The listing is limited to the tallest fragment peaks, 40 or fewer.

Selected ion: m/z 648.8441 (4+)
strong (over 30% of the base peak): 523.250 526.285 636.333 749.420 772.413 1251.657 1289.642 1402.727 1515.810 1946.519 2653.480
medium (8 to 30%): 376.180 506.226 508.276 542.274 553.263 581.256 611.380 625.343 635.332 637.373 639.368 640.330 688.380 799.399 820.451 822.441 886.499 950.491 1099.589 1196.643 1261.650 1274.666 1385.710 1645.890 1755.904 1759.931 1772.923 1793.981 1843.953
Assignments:
376.180,y3
506.226,y4-NH3
508.276,b5-H2O
523.250,y4
526.285,b5
636.333,y5
639.368,b6
749.420,y6
820.451,y7
822.441,b14 2+
1261.650,a11
1289.642,b11
1385.710,b12-NH3
1402.727,b12
1515.810,b13
1772.923,b15
1843.953,b16
Likeliest peptide: PSLDLLEQQHQLIQEALIFDNK, probability 0.99
Formula: C116H186N30O37
Theoretical neutral mass: 2591.3595 Da
Precursor mass error: -4.7 ppm
Explained intensity: 59%
Backbone bonds with an ion: 11 of 21
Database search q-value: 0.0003
Protein: Alpha-actinin-4 (Actn4, P57780)
Location: 703-724
Species: Mus musculus

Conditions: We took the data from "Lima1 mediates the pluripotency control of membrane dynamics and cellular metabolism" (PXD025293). The origin of the sample is Mus musculus. The sample: treatment: proximity-dependent biotinylation of Lima1 interactors; extract: anti-biotin antibody enrichment of biotinylated peptides. For digestion, trypsin was used. What were the spectra measured on? timsTOF Pro. Where isotope peaks gave a fragment's charge, it was converted to its singly charged m/z.